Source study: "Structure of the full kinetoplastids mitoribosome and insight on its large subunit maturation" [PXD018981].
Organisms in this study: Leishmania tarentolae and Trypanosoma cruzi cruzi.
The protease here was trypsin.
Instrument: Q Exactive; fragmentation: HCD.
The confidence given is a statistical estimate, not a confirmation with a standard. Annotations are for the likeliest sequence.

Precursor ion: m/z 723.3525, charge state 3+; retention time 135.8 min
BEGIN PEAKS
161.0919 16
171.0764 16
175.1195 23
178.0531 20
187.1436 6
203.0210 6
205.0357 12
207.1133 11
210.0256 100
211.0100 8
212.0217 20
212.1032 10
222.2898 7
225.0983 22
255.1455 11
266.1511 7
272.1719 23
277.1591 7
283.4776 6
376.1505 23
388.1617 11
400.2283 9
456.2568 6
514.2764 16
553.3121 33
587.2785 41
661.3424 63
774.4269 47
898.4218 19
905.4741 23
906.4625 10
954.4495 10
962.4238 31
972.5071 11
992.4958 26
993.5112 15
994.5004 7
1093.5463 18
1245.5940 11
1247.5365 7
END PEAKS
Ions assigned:
175.1195  y(1) +R
272.1719  y(2) +P
400.2283  y(3) +Q
514.2764  y(4) +N
661.3424  y(5) +F
774.4269  y(6) +I
905.4741  y(7) +M
992.4958  y(8) +S
1093.5463  y(9) +T
587.2785  b(4)
962.4238  b(7) +PYD
255.1455  y(2)-NH3
898.4218  b(7)-CH4SO
1245.5940  b(10)-H2O
376.1505  internal PYD
First choice: RM[Oxidation]PWPYDLTSMIFNQPR, probability 0.98
PTMs: oxidation on M2
Elemental formula: C98H146N26O26S2
Mass error: +0.6 ppm
Share of listed intensity explained: 50%
Bond coverage: 11 of 16
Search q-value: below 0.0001
Protein match: 30s ribosomal protein S17-like protein (LtaPh_3538600, A0A640KTH7)
Taxon: Leishmania tarentolae
Precursor neutral mass: 2167.036 Da
Order taken from the database: R1-W4, P5-D7